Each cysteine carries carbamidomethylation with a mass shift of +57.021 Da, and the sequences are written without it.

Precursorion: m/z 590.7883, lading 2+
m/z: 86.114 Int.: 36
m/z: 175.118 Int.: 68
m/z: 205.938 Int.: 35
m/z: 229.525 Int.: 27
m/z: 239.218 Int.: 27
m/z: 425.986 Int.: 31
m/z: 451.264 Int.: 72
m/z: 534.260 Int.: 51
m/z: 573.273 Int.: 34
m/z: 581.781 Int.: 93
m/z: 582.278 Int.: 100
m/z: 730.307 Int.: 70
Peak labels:
y(1) +R	175.12
y(3) +IY	451.26
b(6)	730.31
parent-H2O(2+)	581.78
parent-NH3(2+)	582.28
Possible sequences:
- QSERNDIYR (90%)
Modifications: none | Formula: C48H77N17O18 | Monoisotopic mass: 1179.5632 Da | Precursor error: -1.0 ppm | Explained intensity: 62% | Bond coverage: 2 of 8 | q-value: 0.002 | Organism: Bacillus atrophaeus | Precursor neutral mass: 1179.562 Da | Order taken from the database: Q1-D6, I7-Y8

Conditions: The sample comes from Bacillus atrophaeus ATCC 9372. Conditions of this sample: strain: ATCC 9372; material: spores; extract: SDS-PAGE single band, trypsin digest. Digestion protease: trypsin. Acquisition instrument: Q Exactive HF.